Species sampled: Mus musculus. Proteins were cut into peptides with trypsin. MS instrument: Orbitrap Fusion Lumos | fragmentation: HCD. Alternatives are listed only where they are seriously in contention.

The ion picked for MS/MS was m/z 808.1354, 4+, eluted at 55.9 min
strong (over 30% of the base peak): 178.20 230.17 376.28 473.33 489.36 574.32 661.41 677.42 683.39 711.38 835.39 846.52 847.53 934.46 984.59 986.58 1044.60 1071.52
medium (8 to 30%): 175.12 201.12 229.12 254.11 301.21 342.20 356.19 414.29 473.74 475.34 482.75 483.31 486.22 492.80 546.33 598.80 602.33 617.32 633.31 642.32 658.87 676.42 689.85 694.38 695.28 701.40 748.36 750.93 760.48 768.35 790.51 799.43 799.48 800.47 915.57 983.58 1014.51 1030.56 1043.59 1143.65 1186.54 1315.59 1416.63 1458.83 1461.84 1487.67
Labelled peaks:
mz,ion
835.39,y8
574.32,b3
711.38,b4
1071.52,y10
230.17,intact tag
683.39,a4
934.46,y9
598.80,b9++
414.29,b2
633.31,b10-H2O++
617.32,y6
1186.54,y11
1315.59,y12
482.75,b7-H2O++
642.32,b10++
546.33,a3
1416.63,y13
689.85,b11-H2O++
1487.67,y14
748.36,y7
356.19,b4++
175.12,y1
486.22,PSSVD internal
301.21,b1
Likeliest peptide: (tmt)-ALC(cam)HPSSVDSLSTSAATEDHVSMGGWAAR
Certainty: near certain, 99%
Alternatives: none
Modifications: a TMT 6/10/11-plex tag on the N-terminus and carbamidomethylation on C3
Elemental formula: C132[13C]4H214N39[15N]O47S2
Calculated mass: 3228.5131 Da
Share of listed intensity explained: 41%
Backbone bonds with an ion: 16 of 28
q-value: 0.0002
Source protein: Histidine ammonia-lyase (Hal, P35492)
Protein positions: 512-540
Organism: Mus musculus
Residues whose order the peaks leave open: P5-D9, L11-A15, G24-A28